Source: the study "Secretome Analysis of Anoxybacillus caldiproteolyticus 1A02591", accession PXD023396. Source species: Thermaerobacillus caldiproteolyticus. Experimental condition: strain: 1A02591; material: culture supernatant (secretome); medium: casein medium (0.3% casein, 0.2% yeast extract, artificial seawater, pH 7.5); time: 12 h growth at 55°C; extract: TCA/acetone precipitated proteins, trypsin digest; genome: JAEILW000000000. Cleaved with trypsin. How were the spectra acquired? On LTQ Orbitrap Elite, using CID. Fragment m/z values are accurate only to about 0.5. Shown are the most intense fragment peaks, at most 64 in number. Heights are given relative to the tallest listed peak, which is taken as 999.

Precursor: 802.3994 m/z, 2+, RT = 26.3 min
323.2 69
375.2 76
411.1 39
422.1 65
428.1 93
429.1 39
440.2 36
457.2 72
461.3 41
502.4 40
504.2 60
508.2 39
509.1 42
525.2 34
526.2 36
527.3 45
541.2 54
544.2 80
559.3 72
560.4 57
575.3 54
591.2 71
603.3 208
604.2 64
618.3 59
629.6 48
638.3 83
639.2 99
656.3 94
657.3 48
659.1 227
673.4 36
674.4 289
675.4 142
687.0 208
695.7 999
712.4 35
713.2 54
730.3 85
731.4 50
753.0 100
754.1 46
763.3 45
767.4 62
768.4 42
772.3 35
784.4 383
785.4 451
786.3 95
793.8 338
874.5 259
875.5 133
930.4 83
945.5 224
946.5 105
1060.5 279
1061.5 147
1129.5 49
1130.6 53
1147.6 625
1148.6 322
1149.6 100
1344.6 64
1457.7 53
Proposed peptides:
- VDNKSDAAEATNGAIK, 99%
Molecular formula: C65H110N20O27; Monoisotopic mass: 1602.7849 Da; Precursor error: -0.4 ppm; Share of listed intensity explained: 72%; Cleavages seen: 12 of 15; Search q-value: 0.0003; Protein match: Branched-chain amino acid transport system substrate-binding protein (HNR31_002564, A0A7V9Z872); Species: Thermaerobacillus caldiproteolyticus; Measured neutral mass: 1602.784 Da
Fragment annotation:
| m/z | ion |
|---|---|
| 440.2 | b4-NH3 |
| 457.2 | b4 |
| 502.4 | y5 |
| 526.2 | b5-H2O |
| 527.3 | b5-NH3 |
| 544.2 | b5 |
| 603.3 | y6 |
| 604.2 | y6 iso1 |
| 638.3 | y13^2 |
| 656.3 | y7-H2O |
| 659.1 | b6 |
| 674.4 | y7 |
| 675.4 | y7 iso1 |
| 695.7 | y14^2 |
| 712.4 | b7-H2O |
| 713.2 | b7-NH3 |
| 730.3 | b7 |
| 731.4 | b7 iso1 |
| 753.0 | y15^2 |
| 784.4 | b8-NH3 |
| 793.8 | p-H2O^2 |
| 874.5 | y9 |
| 875.5 | y9 iso1 |
| 930.4 | b9 |
| 945.5 | y10 |
| 946.5 | y10 iso1 |
| 1060.5 | y11 |
| 1061.5 | y11 iso1 |
| 1129.5 | y12-H2O |
| 1130.6 | y12-NH3 |
| 1147.6 | y12 |
| 1148.6 | y12 iso1 |
| 1344.6 | b14 |
| 1457.7 | b15 |